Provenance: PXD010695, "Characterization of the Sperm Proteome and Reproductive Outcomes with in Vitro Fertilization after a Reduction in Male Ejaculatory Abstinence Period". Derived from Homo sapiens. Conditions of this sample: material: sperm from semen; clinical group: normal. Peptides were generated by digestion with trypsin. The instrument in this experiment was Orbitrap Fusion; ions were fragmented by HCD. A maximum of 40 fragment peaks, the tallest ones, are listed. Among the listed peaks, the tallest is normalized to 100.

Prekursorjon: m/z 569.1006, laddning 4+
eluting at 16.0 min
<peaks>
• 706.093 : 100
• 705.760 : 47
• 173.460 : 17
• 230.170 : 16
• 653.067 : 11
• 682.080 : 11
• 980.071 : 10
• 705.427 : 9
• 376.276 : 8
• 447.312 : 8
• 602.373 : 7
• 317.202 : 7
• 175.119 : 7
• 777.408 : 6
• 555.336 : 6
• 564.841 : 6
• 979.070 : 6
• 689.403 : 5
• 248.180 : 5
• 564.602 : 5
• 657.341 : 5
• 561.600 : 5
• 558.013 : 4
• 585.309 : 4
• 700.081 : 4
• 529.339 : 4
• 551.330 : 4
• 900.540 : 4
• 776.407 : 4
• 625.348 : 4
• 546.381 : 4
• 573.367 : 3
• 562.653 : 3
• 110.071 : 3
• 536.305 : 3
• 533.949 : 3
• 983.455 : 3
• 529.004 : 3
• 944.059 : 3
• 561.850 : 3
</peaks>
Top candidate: (tmt)-SPVK(tmt)EEVK(tmt)SPEK(tmt) [0.90]
Mods: a TMT 6/10/11-plex tag on the N-terminus, a TMT 6/10/11-plex tag on K4, a TMT 6/10/11-plex tag on K8 and a TMT 6/10/11-plex tag on K12 | Monoisotopic mass: 2272.3814 Da | Error: -3.5 ppm | Bond coverage: 5 of 11 | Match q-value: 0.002 | From protein: Neurofilament heavy polypeptide (NEFH, P12036) | Residues: 787-798 | Protein's organism: Homo sapiens | Residues the ladder does not order: P2-E6, V7-K8, P10-E11
Assigned peaks: 230.170 = whole tag; 653.067 = y11+++; 376.276 = y1; 602.373 = y3; 317.202 = b1; 564.841 = b6++; 689.403 = y4; 564.602 = p-H2O++++; 558.013 = b9+++; 529.339 = b8+++ isotope; 573.367 = y6++; 529.004 = b8+++